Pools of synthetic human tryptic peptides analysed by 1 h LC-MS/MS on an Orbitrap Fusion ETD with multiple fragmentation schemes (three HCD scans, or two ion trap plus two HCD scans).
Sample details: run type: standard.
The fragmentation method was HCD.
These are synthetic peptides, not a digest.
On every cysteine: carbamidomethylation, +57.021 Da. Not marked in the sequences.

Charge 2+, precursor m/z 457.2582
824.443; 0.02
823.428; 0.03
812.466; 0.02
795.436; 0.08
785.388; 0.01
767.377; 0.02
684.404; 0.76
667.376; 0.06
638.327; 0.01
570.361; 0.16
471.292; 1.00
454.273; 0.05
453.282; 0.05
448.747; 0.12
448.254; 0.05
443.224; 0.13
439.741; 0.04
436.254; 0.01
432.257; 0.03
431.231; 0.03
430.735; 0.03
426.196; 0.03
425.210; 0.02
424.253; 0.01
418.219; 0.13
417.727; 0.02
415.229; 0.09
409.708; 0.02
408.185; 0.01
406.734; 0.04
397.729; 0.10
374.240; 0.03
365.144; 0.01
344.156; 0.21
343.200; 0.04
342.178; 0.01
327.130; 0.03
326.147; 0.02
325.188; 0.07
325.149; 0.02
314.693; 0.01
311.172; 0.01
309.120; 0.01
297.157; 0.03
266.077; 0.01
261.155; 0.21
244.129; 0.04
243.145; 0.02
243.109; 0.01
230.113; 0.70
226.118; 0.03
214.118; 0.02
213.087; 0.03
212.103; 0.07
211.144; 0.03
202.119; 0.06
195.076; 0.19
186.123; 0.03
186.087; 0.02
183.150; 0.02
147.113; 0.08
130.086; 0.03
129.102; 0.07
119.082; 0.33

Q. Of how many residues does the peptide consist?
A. Length: 8 residues.

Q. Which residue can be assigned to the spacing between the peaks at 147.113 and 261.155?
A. The residue mass of asparagine (N) is 114.043, which matches the gap of 114.042.

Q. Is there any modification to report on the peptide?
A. Negative.

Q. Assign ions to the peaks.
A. 147.113 y1 | 261.155 y2 | 374.240 y3 | 471.292 y4 | 570.361 y5 | 684.404 y6 | 812.466 y7 | 406.734 y7^2 | 230.113 b2 | 344.156 b3 | 443.224 b4 | 129.102 y1-18 | 130.086 y1-17 | 243.145 y2-18 | 244.129 y2-17 | 453.282 y4-18 | 667.376 y6-17 | 795.436 y7-17 | 212.103 b2-18 | 213.087 b2-17 | 326.147 b3-18 | 327.130 b3-17 | 425.210 b4-18 | 426.196 b4-17 | 202.119 a2 | 415.229 a4 | 448.254 precursor-18^2 | 448.747 precursor-17^2 | 183.150 internal-PI-28 | 186.123 internal-NV-28 | 211.144 internal-PI | 214.118 internal-NV | 243.109 internal-QN | 311.172 internal-NVP | 325.188 internal-PIN | 342.178 internal-QNV | 424.253 internal-NVPI

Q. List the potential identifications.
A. TQNVPINK
Estimated confidence: 99%
Other possibilities: none

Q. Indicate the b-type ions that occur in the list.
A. b2, b3 and b4.

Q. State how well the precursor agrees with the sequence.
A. m/z (calc) = 457.2587; error = -1.1 ppm.